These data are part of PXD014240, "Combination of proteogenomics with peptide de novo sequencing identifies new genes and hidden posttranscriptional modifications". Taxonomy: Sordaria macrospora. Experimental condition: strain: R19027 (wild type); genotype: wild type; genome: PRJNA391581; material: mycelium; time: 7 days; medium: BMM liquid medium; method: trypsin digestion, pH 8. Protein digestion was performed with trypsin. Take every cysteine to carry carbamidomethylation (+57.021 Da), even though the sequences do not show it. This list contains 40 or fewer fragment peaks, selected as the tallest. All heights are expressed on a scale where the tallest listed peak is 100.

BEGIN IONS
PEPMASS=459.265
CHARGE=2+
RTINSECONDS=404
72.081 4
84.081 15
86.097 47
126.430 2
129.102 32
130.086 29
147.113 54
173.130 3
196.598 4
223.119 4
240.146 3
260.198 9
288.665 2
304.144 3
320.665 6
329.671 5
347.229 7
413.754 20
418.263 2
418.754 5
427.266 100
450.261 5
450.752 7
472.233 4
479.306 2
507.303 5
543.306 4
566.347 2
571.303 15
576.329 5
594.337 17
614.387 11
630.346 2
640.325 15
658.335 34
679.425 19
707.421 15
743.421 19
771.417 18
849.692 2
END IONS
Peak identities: 147.113 y1, 260.198 y2, 347.229 y3, 614.387 y6, 304.144 b2, 472.233 b4, 571.303 b5, 658.335 b6, 329.671 b6^2+, 771.417 b7, 129.102 y1-18, 130.086 y1-17, 240.146 b2-64, 507.303 b5-64, 594.337 b6-64, 640.325 b6-18, 320.665 b6-18^2+, 707.421 b7-64, 543.306 a5, 743.421 a7, 427.266 precursor-64^2+, 450.261 precursor-18^2+, 450.752 precursor-17^2+, 72.081 Imm-V, 84.081 Imm-K-17, 86.097 Imm-L/I
Proposed peptide: M(+15.99)RPAVSIK (confidence 0.99)
Mods: oxidation on M1
Matched intensity: 87%
Source protein: CENP-V/GFA domain-containing protein (SMACR_01049, A0A8S8ZWY5)
Residues: 103-110
Species: Sordaria macrospora
Order not fixed by the main ion series: M1-R2, P3-A4